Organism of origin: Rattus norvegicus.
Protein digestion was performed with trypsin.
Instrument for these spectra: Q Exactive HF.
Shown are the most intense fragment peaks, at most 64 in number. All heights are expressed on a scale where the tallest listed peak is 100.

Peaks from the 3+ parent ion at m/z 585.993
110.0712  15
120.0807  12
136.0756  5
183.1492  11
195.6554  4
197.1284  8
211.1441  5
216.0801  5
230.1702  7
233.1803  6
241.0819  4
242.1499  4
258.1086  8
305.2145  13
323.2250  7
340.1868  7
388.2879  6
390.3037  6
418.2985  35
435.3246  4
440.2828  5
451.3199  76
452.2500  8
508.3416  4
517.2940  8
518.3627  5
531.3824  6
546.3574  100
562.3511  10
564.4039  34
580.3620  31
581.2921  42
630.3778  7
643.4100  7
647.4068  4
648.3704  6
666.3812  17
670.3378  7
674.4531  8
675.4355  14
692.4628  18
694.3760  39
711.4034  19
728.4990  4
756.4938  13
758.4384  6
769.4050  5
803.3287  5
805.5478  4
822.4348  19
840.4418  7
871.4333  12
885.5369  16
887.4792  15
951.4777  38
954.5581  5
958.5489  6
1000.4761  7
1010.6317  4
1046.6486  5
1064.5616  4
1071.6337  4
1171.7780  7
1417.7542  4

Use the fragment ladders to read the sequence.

Neutral precursor mass: 1754.957 Da, from m/z 585.993 at charge 3+.

y ladder as read from the C-terminus, with water plus a proton (19.018) as the base:
y1 451.3199: +432.3021 = K(+304.21)
y2 580.3620: +129.0421 = E
y3 711.4034: +131.0414 = M
y4 871.4333: +160.0299 = C(+57.02)
y5 1000.4761: +129.0428 = E
MH+ minus the last y ion: 755.49 = a stretch of undetermined residues

In the b series, reading runs from the N-terminus and begins at a proton (1.007):
b1 418.2985: +417.2912 = L/I with the terminal +304.21
b2 546.3574: +128.0589 = Q
b3 643.4100: +97.0526 = P
b4 756.4938: +113.0838 = L/I
b5 885.5369: +129.0431 = E

The peptide (tmtpro)-IQPLEC(cam)MEK(tmtpro) is the match, with a theoretical mass of 1754.956 Da. These steps cannot tell L from I.

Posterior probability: 0.99
Annotated peaks:
183.1492 → int. PL-CO
211.1441 → int. PL
305.2145 → whole tag
340.1868 → int. PLE
390.3037 → a1
418.2985 → b1
451.3199 → y1
518.3627 → a2
546.3574 → b2
562.3511 → y2-H2O
580.3620 → y2
643.4100 → b3
694.3760 → y3-NH3
711.4034 → y3
728.4990 → a4
756.4938 → b4
871.4333 → y4
885.5369 → b5
1000.4761 → y5